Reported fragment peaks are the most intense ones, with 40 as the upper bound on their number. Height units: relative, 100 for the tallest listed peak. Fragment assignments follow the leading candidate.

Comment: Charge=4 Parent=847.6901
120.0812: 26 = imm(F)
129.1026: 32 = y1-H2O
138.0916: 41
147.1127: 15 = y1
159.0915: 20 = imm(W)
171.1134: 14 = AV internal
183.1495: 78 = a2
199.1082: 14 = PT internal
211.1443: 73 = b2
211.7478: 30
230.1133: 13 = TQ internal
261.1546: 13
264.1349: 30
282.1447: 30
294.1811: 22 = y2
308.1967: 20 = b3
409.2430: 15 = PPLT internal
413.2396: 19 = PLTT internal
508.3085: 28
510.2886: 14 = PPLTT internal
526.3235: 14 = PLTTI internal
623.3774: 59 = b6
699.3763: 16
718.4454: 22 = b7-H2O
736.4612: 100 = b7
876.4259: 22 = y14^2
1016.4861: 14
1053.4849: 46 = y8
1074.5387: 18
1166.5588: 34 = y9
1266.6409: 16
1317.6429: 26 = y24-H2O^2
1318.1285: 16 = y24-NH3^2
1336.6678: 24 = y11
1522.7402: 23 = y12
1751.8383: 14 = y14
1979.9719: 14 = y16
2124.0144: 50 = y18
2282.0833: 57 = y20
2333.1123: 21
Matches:
* IPPLTTIPTTAGTGSEVTQWAVITDEEREFK [0.90]
Mods: none
Elemental formula: C151H239N37O51
Monoisotopic mass: 3386.7246 Da
Precursor mass error: +2.0 ppm
Explained intensity: 78%
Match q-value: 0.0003
Protein match: Choline dehydrogenase (gbsB, P71017)
Location: 143-173
Taxon: Bacillus subtilis

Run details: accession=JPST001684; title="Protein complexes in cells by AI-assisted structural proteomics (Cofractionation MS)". Species of origin: Bacillus subtilis subsp. subtilis str. 168. The sample: strain: 168. The digesting enzyme was trypsin. Run on Q Exactive.